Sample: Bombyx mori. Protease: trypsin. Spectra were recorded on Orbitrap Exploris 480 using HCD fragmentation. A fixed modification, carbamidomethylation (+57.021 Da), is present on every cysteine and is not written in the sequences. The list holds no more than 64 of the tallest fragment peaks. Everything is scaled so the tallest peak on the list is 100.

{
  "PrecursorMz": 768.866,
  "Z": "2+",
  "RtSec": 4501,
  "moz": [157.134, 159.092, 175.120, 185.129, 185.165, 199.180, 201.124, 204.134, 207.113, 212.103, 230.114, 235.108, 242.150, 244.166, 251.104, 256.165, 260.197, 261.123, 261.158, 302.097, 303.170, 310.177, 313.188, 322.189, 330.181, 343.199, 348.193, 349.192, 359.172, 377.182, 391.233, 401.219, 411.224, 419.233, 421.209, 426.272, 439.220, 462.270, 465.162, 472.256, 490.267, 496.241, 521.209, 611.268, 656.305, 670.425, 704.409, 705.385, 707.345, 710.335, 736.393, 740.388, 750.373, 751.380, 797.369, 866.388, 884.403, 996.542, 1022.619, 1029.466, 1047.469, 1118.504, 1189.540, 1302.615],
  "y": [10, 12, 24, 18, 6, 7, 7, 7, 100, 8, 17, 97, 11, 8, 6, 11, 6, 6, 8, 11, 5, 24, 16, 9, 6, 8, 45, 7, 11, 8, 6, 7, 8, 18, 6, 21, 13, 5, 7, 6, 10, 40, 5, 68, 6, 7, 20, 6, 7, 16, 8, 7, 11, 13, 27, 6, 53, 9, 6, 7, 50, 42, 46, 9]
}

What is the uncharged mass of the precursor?
Evaluating 2 × (m/z − 1.00728) gives 1535.717 Da.

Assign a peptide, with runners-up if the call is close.
SFIAAYSSVN[Deamidated]GEYK (0.99)

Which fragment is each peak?
* 207.113 = a2
* 235.108 = b2
* 611.268 = y5
* 884.403 = y8
* 1047.469 = y9
* 1189.540 = y11
* 348.193 = b3
* 1118.504 = y10
* 496.241 = y4
* 797.369 = y7
* 310.177 = y2
* 185.129 = internal-IA
* 419.233 = b4
* 710.335 = y6
* 439.220 = y3
* 256.165 = internal-IAA
* 302.097 = internal-N[Deamidated]GE
* 490.267 = b5
* 157.134 = internal-IA-CO
* 1302.615 = y12
* 261.158 = internal-FI
* 401.219 = b4-H2O
* 465.162 = internal-N[Deamidated]GEY
* 330.181 = b3-H2O
* 866.388 = y8-H2O
* 421.209 = y3-H2O
* 472.256 = b5-H2O
* 391.233 = a4
* 251.104 = internal-YS
* 462.270 = a5

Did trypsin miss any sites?
No, none.

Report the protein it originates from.
Uncharacterized protein (101739385, A0A8R2DKW3), residues 228 to 241.

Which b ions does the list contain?
b2, b3, b4 and b5.